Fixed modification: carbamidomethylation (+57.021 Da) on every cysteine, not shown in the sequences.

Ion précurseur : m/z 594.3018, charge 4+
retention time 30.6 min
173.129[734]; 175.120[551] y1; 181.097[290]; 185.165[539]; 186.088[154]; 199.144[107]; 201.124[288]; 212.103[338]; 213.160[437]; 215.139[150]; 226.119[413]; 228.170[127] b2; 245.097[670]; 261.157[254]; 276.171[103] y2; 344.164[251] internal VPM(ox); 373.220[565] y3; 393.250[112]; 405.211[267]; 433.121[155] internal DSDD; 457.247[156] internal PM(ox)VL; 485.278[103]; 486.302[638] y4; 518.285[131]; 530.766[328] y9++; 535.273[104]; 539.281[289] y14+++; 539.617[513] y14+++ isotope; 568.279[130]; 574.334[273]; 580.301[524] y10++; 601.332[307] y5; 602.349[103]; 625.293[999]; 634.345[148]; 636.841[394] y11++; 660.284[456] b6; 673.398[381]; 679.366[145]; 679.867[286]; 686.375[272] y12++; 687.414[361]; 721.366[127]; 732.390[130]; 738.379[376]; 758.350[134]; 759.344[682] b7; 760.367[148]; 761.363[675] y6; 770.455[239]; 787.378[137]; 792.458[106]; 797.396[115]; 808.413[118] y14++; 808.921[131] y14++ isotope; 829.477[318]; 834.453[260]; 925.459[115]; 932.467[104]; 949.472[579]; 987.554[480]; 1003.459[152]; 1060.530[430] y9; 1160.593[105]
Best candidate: VKDSDDVPM(ox)VLVGNKCDLPTR [99%]
Mods: oxidation on M9 | Molecular formula: C99H168N28O35S2 | Monoisotopic mass: 2373.1668 Da | Error: +4.7 ppm | Matched intensity: 40% | Bonds covered: 13 of 20 | From protein: GTPase NRas (Nras, P08556) | Protein positions: 103-123 | Taxon: Mus musculus | Neutral mass: 2373.178 Da

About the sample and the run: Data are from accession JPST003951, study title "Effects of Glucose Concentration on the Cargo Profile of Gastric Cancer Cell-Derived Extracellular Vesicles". The sample is from Mus musculus. Conditions of this sample: strain: GAN-KP gastric cancer cells; material: extracellular vesicles from conditioned medium. The protease here was trypsin. Instrument for these spectra: Q Exactive.